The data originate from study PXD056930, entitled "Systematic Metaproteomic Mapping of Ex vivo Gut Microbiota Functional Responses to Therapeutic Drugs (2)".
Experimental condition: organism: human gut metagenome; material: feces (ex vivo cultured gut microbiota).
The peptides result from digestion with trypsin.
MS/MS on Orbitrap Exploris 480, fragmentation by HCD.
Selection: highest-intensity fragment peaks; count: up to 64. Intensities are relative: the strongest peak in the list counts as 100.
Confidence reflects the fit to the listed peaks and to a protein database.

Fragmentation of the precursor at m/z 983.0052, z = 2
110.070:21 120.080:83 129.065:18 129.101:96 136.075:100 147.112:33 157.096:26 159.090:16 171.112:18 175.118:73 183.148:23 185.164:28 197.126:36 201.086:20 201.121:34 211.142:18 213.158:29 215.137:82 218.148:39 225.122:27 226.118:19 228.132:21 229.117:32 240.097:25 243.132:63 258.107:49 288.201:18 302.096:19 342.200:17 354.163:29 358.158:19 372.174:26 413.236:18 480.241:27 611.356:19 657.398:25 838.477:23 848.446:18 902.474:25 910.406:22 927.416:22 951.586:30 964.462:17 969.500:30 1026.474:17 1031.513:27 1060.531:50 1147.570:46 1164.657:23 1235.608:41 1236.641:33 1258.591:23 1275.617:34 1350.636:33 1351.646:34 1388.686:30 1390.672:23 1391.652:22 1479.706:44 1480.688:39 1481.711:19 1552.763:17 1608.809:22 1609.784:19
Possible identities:
1. EQVEDEANVLNIVSHLR (prob. 90%)
Modifications: none
Chemical formula: C83H137N25O30
Theoretical neutral mass: 1963.9963 Da
Precursor mass error: -0.2 ppm
Cleavages seen: 7 of 16
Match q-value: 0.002
Measured neutral mass: 1963.996 Da
Order not fixed by the main ion series: E1-Q2, E4-A7, N8-L10, N11-I12, V13-H15
Fragment assignments:
110.070 21 imm. H
120.080 83 ?
129.065 18 ?
129.101 96 ?
136.075 100 ?
147.112 33 ?
157.096 26 ?
159.090 16 ?
171.112 18 ?
175.118 73 y1
183.148 23 ?
185.164 28 ?
197.126 36 ?
201.086 20 ?
201.121 34 ?
211.142 18 ?
213.158 29 ?
215.137 82 ?
218.148 39 ?
225.122 27 ?
226.118 19 ?
228.132 21 ?
229.117 32 ?
240.097 25 b2-H2O
243.132 63 ?
258.107 49 b2
288.201 18 y2
302.096 19 ?
342.200 17 ?
354.163 29 ?
358.158 19 ?
372.174 26 ?
413.236 18 ?
480.241 27 ?
611.356 19 y5
657.398 25 ?
838.477 23 y7
848.446 18 ?
902.474 25 ?
910.406 22 ?
927.416 22 ?
951.586 30 ?
964.462 17 ?
969.500 30 ?
1026.474 17 ?
1031.513 27 ?
1060.531 50 ?
1147.570 46 ?
1164.657 23 y10
1235.608 41 ?
1236.641 33 ?
1258.591 23 ?
1275.617 34 ?
1350.636 33 ?
1351.646 34 ?
1388.686 30 ?
1390.672 23 ?
1391.652 22 ?
1479.706 44 ?
1480.688 39 ?
1481.711 19 ?
1552.763 17 ?
1608.809 22 y14
1609.784 19 ?